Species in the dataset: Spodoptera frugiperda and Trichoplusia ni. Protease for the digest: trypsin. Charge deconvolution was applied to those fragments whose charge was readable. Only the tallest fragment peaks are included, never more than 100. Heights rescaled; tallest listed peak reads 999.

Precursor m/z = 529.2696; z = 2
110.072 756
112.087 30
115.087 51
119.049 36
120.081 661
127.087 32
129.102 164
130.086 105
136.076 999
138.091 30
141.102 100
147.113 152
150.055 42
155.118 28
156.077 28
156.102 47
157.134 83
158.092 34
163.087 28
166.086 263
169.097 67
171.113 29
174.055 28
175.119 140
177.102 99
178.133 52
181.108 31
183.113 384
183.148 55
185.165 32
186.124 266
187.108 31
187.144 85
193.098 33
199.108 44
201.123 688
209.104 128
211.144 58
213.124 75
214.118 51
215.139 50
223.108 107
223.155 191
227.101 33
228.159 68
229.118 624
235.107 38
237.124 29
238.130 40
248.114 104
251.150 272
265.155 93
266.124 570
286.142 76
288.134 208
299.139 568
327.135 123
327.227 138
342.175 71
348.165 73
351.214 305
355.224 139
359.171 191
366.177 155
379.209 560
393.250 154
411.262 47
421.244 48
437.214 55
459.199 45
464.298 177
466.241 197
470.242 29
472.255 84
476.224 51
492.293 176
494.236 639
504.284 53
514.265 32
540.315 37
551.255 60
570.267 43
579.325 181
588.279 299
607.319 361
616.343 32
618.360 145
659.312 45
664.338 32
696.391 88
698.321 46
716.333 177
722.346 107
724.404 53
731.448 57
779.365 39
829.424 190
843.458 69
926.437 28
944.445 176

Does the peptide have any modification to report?
The answer is no.

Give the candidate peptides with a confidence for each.
IDLGAHIDGF (99%)

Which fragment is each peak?
* 110.072 = Imm-H
* 120.081 = Imm-F
* 166.086 = y1
* 201.123 = a2
* 223.108 = y2
* 229.118 = b2
* 266.124 = int(GAH)
* 286.142 = int(DLG)
* 366.177 = int(HID)
* 379.209 = int(LGAH)
* 437.214 = int(AHID)
* 570.267 = y5-18
* 579.325 = a6
* 588.279 = y5
* 607.319 = b6
* 659.312 = y6
* 698.321 = y7-18
* 716.333 = y7
* 829.424 = y8
* 926.437 = y9-18
* 944.445 = y9

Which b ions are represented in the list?
b2 and b6.

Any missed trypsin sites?
It has none.

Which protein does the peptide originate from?
Proliferation-associated protein 2G4 (LOC118268095, A0A2H1WJA6, Spodoptera frugiperda), residues 107 to 116 (not unique: other genes encoding it, 1).